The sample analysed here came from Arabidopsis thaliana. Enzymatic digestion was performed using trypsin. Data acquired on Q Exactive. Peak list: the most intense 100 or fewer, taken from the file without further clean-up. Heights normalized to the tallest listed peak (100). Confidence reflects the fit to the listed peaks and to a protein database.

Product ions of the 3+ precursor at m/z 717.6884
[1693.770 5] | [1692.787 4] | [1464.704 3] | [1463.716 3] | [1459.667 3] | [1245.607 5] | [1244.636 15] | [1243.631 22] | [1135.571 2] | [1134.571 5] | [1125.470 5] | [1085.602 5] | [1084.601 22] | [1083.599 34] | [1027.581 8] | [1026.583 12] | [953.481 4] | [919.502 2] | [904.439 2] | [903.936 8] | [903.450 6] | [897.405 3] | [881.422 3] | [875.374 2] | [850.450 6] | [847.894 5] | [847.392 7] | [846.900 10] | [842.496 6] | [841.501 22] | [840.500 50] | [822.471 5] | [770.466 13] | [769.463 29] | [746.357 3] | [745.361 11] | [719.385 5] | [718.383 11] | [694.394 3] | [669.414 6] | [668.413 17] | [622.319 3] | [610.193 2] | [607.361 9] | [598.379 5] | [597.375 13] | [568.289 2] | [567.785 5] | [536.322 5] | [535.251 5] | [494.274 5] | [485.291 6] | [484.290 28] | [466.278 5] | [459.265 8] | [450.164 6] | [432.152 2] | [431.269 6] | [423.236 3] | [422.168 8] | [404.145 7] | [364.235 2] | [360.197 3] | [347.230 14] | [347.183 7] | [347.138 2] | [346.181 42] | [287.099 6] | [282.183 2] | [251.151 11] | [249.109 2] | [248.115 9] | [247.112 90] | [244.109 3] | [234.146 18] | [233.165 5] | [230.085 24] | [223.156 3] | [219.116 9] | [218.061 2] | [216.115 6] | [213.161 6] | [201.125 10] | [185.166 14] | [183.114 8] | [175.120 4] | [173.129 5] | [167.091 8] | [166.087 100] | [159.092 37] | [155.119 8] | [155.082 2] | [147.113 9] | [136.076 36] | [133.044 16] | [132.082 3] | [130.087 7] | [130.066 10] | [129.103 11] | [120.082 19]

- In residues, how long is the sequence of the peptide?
  20 residues.

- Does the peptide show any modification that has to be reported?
  Yes. On the peptide: oxidation on M2 and carbamidomethylation on C10.

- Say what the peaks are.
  [(147.113, "y1 +K"), (234.146, "y2 +S"), (347.230, "y3 +L"), (484.290, "y4 +H"), (597.375, "y5 +L"), (668.413, "y6 +A"), (769.463, "y7 +T"), (840.500, "y8 +A"), (1026.583, "y9 +W"), (1083.599, "y10 +G"), (1243.631, "y11 +C(cam)"), (622.319, "y11^2"), (1463.716, "y13 +GY"), (1692.787, "y16 +GGD"), (846.900, "y16^2"), (247.112, "b2 +VM(ox)"), (346.181, "b3 +V"), (459.265, "b4 +I"), (745.361, "b8"), (1125.470, "b11 +YC(cam)G"), (129.103, "y1-H2O"), (130.087, "y1-NH3"), (466.278, "y4-H2O"), (183.114, "b2-CH4SO"), (282.183, "b3-CH4SO"), (219.116, "a2"), (431.269, "a4"), (173.129, "internal-LS-CO"), (185.166, "internal-VI-CO"), (201.125, "internal-LS"), (213.161, "internal-VI"), (216.115, "internal-GW-CO"), (218.061, "internal-C(cam)G"), (223.156, "internal-LH-CO"), (244.109, "internal-GW"), (251.151, "internal-LH"), (287.099, "internal-GGDG"), (360.197, "internal-M(ox)VI"), (364.235, "internal-LHL"), (423.236, "internal-TALH"), (133.044, "immonium C(cam)"), (136.076, "immonium Y"), (159.092, "immonium W"), (248.115, "b2 iso1"), (347.183, "b3 iso1"), (485.291, "y4 iso1"), (598.379, "y5 iso1"), (669.414, "y6 iso1"), (770.466, "y7 iso1"), (841.501, "y8 iso1"), (1027.581, "y9 iso1"), (1084.601, "y10 iso1"), (1085.602, "y10 iso2"), (1244.636, "y11 iso1")]

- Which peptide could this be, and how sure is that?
  VM(ox)VIGGDGYC(cam)GWATALHLSK
Confidence: 0.99

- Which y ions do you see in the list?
  y1, y2, y3, y4, y5, y6, y7, y8, y9, y10, y11, y13 and y16.

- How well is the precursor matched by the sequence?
  Theory gives m/z 717.6836; the error is then +6.7 ppm.

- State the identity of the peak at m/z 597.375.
  The signal at m/z 597.375 corresponds to y5, namely the last 5 residues (LHLSK), charge 1+.